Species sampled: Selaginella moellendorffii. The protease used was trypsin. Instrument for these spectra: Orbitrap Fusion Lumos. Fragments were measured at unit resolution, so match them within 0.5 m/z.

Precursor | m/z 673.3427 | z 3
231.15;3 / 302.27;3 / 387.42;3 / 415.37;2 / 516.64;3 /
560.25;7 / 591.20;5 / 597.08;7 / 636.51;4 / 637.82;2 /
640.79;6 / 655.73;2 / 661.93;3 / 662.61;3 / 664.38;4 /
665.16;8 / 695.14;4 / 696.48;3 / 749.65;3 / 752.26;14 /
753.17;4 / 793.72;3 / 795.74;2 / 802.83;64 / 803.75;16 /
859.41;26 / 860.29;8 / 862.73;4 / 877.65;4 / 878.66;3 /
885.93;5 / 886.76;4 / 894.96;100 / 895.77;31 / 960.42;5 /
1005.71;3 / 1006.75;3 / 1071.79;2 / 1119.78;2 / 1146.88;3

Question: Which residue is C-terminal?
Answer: Arginine [R].

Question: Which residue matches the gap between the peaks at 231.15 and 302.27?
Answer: The step is 71.12; alanine (A) has residue mass 71.04 and matches it.

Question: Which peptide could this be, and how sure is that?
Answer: VMAITNNSGVHVVYDSVGR
Probability: 99%

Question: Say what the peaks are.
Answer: b2 231.15, b3 302.27, b4 415.37, y12^2+ 637.82, b13^2+ 661.93, y13^2+ 695.14, y6 696.48, y14^2+ 752.26, y15^2+ 802.83, y16^2+ 859.41

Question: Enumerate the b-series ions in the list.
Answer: b2, b3, b4 and b13.

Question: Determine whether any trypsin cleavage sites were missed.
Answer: No.